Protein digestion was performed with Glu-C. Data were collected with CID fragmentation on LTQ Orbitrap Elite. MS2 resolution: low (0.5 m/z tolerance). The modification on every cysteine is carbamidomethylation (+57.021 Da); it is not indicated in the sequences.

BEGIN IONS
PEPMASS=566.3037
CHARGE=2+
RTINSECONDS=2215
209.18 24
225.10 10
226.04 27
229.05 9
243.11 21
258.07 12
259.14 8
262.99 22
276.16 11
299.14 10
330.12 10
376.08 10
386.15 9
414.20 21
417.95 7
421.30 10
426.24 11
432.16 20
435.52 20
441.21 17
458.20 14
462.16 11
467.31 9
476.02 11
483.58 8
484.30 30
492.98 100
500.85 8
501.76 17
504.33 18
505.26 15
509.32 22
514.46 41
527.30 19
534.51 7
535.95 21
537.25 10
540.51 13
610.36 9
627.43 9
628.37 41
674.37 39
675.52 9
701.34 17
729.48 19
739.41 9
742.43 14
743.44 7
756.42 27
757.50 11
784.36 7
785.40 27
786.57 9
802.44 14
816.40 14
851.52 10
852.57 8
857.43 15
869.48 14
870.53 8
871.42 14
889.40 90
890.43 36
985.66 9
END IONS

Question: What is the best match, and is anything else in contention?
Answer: NKSQIGKIDE, probability 98%

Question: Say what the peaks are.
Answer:
492.98 → b9++
889.40 → y8
628.37 → b6
674.37 → y6
890.43 → y8 isotope
226.04 → b2-NH3
756.42 → b7
785.40 → y7-NH3
509.32 → y9++
262.99 → y2
243.11 → b2
504.33 → y4
441.21 → b4-NH3
802.44 → y7
869.48 → b8
458.20 → b4
871.42 → y8-H2O
757.50 → b7 isotope
330.12 → b3
376.08 → y3
225.10 → b2-H2O
851.52 → b8-H2O
786.57 → y7-NH3 isotope
675.52 → y6 isotope
610.36 → b6-H2O
739.41 → b7-NH3
870.53 → b8 isotope
784.36 → y7-H2O

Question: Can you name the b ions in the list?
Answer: b2, b3, b4, b6, b7, b8 and b9.

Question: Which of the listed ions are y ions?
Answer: y2, y3, y4, y6, y7, y8 and y9.

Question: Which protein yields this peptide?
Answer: H/ACA ribonucleoprotein complex subunit gar1 (gar1, Q06975), residues 64 to 73.

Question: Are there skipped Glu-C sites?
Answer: Zero missed sites.